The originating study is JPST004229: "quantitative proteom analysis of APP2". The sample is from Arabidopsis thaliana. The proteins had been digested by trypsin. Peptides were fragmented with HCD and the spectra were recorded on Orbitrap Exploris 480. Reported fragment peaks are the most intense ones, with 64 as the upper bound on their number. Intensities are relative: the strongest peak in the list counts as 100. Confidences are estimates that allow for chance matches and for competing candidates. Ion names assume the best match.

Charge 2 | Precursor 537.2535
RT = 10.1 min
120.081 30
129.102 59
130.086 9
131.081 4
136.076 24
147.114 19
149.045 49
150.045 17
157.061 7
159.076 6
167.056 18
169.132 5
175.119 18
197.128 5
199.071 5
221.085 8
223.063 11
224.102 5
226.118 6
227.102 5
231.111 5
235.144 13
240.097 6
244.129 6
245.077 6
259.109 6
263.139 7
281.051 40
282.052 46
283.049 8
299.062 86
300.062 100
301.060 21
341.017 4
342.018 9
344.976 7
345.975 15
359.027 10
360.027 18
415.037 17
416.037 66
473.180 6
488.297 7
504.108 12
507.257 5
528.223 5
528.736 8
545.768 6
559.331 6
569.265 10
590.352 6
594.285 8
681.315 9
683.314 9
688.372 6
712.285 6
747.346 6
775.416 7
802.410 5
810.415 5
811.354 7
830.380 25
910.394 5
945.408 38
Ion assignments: [(175.119, "y1+"), (569.265, "y5+"), (683.314, "y6+"), (830.380, "y7+"), (945.408, "y8+"), (244.129, "b2+"), (226.118, "b2-H2O+"), (227.102, "b2-NH3+"), (528.736, "parent-NH3++"), (120.081, "F immonium"), (136.076, "Y immonium")]
Putative peptide: KDFNSYGSR [99%]
Formula: C46H68N14O16
Share of listed intensity explained: 18%